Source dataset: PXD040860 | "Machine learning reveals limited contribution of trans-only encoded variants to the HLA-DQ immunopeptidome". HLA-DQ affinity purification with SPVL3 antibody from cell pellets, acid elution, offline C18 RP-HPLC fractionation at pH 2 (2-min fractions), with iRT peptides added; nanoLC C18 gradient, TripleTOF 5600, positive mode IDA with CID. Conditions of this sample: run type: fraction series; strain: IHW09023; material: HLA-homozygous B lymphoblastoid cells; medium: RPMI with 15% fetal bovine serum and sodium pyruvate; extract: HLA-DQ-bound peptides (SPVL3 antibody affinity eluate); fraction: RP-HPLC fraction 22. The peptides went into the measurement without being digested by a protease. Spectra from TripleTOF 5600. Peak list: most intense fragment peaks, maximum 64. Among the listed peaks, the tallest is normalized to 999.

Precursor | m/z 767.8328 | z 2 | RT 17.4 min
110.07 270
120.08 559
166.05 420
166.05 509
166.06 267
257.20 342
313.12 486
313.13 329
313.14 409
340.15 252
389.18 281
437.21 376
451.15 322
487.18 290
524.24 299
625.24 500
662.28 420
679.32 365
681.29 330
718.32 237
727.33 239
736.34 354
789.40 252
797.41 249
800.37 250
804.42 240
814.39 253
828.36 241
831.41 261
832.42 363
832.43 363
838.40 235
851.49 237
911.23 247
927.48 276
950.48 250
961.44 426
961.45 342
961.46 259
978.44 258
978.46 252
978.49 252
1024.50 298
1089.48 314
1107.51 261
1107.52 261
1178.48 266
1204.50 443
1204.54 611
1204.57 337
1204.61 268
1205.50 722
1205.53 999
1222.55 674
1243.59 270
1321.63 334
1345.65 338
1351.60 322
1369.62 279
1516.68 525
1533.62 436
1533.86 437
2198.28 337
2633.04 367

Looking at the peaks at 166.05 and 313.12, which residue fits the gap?
The step is 147.07; phenylalanine (F) has residue mass 147.07 and matches it.

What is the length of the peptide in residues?
The peptide is 13 residues long.

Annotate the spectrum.
166.05: y1+ +M(ox); 313.12: y2+ +F; 1178.48: y10+; 679.32: b6+; 340.15: b6++; 736.34: b7+ +G; 978.46: b9+ +LE; 1107.51: b10+ +E; 1222.55: b11+ +D; 1369.62: b12+ +F; 524.24: b5-H2O+; 662.28: b6-NH3+; 718.32: b7-H2O+; 831.41: b8-H2O+; 832.42: b8-NH3+; 961.44: b9-NH3+; 1089.48: b10-H2O+; 1204.54: b11-H2O+; 1205.50: b11-NH3+; 1351.60: b12-H2O+; 950.48: a9+; 437.21: int. HGLE; 110.07: Imm-H; 120.08: Imm-F

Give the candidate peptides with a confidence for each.
QDLGQHGLEEDFM(ox) - 99%

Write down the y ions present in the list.
y1, y2 and y10.